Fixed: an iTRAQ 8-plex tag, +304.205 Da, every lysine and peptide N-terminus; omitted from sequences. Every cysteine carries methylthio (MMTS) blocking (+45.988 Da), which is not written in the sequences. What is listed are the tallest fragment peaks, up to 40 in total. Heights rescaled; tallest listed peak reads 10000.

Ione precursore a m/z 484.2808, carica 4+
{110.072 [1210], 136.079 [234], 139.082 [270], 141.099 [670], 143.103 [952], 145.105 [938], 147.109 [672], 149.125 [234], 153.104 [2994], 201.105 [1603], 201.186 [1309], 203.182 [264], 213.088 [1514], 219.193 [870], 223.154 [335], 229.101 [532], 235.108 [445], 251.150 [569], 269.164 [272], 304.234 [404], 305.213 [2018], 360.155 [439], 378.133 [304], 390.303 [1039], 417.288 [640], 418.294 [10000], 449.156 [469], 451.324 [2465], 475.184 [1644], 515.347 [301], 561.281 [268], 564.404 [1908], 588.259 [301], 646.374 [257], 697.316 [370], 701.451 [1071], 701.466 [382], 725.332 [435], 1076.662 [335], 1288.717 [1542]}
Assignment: IPMPDFDLHLK
Posterior probability: 0.99
Chemical formula: C76[13C]14H144N20[15N]2O22S
Error: -0.8 ppm
Intensity explained: 67%
Bonds covered: 7 of 10
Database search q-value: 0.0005
Source protein: Neuroblast differentiation-associated protein AHNAK (AHNAK, Q09666)
Protein positions: 2963-2973
Protein's organism: Homo sapiens
Observed mass: 1933.094 Da
Marked peaks: 418.294 -> b1, 451.324 -> y1, 305.213 -> cleaved tag, 564.404 -> y2, 475.184 -> internal-PDFD, 201.105 -> internal-PM-28, 1288.717 -> y8, 213.088 -> internal-PD, 110.072 -> immonium H, 390.303 -> a1, 251.150 -> internal-LH, 229.101 -> internal-PM, 360.155 -> internal-PDF, 725.332 -> internal-PDFDLH, 701.466 -> y3, 223.154 -> internal-LH-28, 1076.662 -> y6, 378.133 -> internal-DFD, 515.347 -> b2

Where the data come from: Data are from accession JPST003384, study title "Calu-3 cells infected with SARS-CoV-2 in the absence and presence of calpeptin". Origin (species): Homo sapiens. Conditions of this sample: strain: Calu-3; material: cells. Protein cleavage by trypsin. Run on TripleTOF 5600.